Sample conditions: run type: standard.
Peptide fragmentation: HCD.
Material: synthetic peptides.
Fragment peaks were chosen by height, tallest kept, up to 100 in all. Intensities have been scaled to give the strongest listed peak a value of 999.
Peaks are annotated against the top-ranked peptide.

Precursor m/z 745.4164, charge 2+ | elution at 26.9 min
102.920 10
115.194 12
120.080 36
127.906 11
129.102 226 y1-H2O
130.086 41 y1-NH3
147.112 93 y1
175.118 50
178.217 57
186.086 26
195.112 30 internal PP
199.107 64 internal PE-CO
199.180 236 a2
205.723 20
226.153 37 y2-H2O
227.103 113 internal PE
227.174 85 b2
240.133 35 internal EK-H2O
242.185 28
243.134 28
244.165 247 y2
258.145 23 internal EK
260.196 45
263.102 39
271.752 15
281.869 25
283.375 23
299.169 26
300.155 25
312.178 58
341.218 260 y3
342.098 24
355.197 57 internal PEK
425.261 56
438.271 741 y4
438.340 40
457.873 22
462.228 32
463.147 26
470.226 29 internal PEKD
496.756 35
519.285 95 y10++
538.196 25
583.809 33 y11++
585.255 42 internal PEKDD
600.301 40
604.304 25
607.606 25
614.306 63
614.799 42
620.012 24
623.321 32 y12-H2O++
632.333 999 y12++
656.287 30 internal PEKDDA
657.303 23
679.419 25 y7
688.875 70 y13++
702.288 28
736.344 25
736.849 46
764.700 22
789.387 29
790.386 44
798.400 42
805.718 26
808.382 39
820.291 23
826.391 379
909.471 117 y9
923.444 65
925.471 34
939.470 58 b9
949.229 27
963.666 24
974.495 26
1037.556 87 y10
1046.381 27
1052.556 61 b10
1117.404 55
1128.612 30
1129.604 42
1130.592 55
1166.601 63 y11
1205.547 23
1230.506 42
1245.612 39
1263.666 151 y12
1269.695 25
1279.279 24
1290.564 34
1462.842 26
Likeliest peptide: LLPEKDDAGLPPPK
Posterior probability: 99%
Share of listed intensity explained: 64%; Bonds covered: 11 of 13; Order not shown by the fragments: A8-G9
Likely also present: FDTNSHNDDALLK [z=2] - y2 260.196, b2 263.102, b6 702.288, y8 925.471, b9 1046.381, b11 1230.506